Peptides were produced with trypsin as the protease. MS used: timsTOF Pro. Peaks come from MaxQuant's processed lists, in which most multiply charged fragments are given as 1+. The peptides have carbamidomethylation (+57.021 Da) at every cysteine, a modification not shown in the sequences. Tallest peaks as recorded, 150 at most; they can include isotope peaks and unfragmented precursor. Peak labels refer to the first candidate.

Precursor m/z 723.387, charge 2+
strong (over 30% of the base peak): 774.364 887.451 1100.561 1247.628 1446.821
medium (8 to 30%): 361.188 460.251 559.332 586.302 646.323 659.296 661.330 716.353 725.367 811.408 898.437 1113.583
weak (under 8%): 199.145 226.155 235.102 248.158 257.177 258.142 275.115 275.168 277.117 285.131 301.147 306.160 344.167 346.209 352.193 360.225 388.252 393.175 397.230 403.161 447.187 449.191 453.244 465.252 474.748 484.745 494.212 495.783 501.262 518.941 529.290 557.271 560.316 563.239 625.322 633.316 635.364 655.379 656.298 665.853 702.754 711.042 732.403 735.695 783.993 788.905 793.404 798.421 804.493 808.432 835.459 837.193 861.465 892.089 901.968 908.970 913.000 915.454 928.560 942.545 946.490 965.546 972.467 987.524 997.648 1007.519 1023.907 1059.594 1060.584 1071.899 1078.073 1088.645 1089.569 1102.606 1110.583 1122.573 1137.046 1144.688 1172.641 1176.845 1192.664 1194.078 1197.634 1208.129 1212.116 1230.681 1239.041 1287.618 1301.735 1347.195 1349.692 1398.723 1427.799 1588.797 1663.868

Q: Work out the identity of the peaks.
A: 774.364 = y5 | 887.451 = y6 +I | 1100.561 = y8 +NV | 1247.628 = y9 +F | 199.145 = b2 +VV | 346.209 = b3 +F | 460.251 = b4 +N | 559.332 = b5 +V | 344.167 = y2-NH3 | 655.379 = b6-NH3 | 361.188 = internal VFN

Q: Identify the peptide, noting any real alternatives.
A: VVFNVIEHFWR
Est. probability: 95%
Close rivals: none in contention